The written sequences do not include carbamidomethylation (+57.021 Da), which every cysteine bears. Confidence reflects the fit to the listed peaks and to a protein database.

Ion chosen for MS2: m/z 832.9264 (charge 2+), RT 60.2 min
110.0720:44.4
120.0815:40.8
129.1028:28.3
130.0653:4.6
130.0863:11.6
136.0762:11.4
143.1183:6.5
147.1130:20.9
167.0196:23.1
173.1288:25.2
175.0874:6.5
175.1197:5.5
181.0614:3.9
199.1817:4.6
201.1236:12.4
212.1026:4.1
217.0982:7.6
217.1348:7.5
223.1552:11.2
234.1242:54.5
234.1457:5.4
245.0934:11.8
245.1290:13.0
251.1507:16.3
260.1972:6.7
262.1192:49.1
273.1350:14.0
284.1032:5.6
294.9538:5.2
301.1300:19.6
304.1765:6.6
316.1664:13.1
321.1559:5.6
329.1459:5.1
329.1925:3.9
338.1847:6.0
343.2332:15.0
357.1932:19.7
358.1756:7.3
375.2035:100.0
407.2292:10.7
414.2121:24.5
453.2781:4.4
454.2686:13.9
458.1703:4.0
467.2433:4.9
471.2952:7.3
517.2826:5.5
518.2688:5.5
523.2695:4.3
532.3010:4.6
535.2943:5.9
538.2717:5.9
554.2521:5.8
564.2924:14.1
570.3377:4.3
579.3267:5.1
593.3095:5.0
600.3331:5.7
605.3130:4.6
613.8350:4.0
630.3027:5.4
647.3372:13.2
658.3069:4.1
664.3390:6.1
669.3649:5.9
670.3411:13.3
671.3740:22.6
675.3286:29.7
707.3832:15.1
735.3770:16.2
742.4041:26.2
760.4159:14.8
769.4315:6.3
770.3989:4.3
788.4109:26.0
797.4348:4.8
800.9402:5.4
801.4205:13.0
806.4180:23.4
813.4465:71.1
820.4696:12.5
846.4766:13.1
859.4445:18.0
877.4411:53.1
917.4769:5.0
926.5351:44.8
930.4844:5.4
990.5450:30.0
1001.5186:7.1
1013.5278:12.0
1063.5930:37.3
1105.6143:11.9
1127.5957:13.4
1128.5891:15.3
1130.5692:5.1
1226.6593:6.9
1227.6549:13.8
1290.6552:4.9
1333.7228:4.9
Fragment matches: 147.1130 = y(1) +K; 260.1972 = y(2) +L; 407.2292 = y(3) +M[+15.9949]; 535.2943 = y(4) +Q; 664.3390 = y(5) +E; 735.3770 = y(6) +A; 806.4180 = y(7) +A; 877.4411 = y(8) +A; 990.5450 = y(9) +L; 1127.5957 = y(10) +H; 564.2924 = y(10)++; 1290.6552 = y(11) +Y; 262.1192 = b(2) +NF; 375.2035 = b(3) +L; 538.2717 = b(4) +Y; 675.3286 = b(5) +H; 788.4109 = b(6) +L; 859.4445 = b(7) +A; 930.4844 = b(8) +A; 1001.5186 = b(9) +A; 1130.5692 = b(10) +E; 129.1028 = y(1)-H2O; 130.0863 = y(1)-NH3; 343.2332 = y(3)-CH4SO; 471.2952 = y(4)-CH4SO; 517.2826 = y(4)-H2O; 518.2688 = y(4)-NH3; 600.3331 = y(5)-CH4SO; 671.3740 = y(6)-CH4SO; 813.4465 = y(8)-CH4SO; 926.5351 = y(9)-CH4SO; 1063.5930 = y(10)-CH4SO; 532.3010 = y(10)-CH4SO++; 1226.6593 = y(11)-CH4SO; 245.0934 = b(2)-NH3; 357.1932 = b(3)-H2O; 358.1756 = b(3)-NH3; 658.3069 = b(5)-NH3; 770.3989 = b(6)-H2O; 234.1242 = a(2); 760.4159 = a(6); 223.1552 = int. HL-CO; 251.1507 = int. HL; 273.1350 = int. YH-CO; 301.1300 = int. YH; 329.1459 = int. AEQ; 414.2121 = int. LYH; 110.0720 = H immonium; 120.0815 = F immonium; 136.0762 = Y immonium; 1128.5891 = y(10) M+1
Suggested sequence: NFLYHLAAAEQM[+15.9949]LK
Chance of being right: 0.99
PTMs: oxidation on M12 | Molecular formula: C76H117N19O21S | Share of listed intensity explained: 71% | Bonds covered: 12 of 13 | Precursor neutral mass: 1663.838 Da | Stretches of unproven order: N1-F2

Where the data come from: Sampled organism(s): Homo sapiens. Spectra were acquired by HCD fragmentation.